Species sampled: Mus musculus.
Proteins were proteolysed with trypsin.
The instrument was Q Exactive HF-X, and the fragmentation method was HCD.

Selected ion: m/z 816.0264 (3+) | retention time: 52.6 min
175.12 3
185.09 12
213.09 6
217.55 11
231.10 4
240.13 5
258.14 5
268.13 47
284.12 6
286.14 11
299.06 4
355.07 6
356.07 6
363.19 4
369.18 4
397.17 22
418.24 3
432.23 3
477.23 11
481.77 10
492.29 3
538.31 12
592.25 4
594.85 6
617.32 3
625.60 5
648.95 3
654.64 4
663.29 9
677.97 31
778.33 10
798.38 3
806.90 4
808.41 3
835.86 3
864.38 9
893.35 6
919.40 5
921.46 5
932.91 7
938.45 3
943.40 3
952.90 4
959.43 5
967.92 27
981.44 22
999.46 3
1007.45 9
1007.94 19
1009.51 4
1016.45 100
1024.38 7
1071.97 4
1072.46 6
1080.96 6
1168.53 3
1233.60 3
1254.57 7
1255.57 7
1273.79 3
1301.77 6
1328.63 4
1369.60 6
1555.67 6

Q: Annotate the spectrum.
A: 363.19 is y3 +SEK; 477.23 is y4 +N; 592.25 is y5 +D; 663.29 is y6 +A; 893.35 is y8 +DD; 1024.38 is y9 +M; 919.40 is y16 2+; 967.92 is y17 2+ +P; 1016.45 is y18 2+ +P; 1080.96 is y19 2+ +E; 185.09 is b2 +(ac)-AA; 286.14 is b3 +T; 1007.45 is y18-H2O 2+; 1007.94 is y18-NH3 2+; 1071.97 is y19-H2O 2+; 1072.46 is y19-NH3 2+; 268.13 is b3-H2O; 397.17 is b4-H2O; 258.14 is a3; 213.09 is int(TE-H2O); 231.10 is int(TE)

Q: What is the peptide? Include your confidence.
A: (ac)-AATEPPSLREQAEMDDADNSEK
Est. probability: 99%

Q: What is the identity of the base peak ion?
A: The ion at m/z 1016.45 is y18 2+, corresponding to the last 18 residues (PPSLREQAEMDDADNSEK), charge 2+.

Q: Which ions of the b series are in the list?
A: b2 and b3.

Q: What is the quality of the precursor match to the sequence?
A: The error is -1.1 ppm, given a calculated m/z of 816.0273.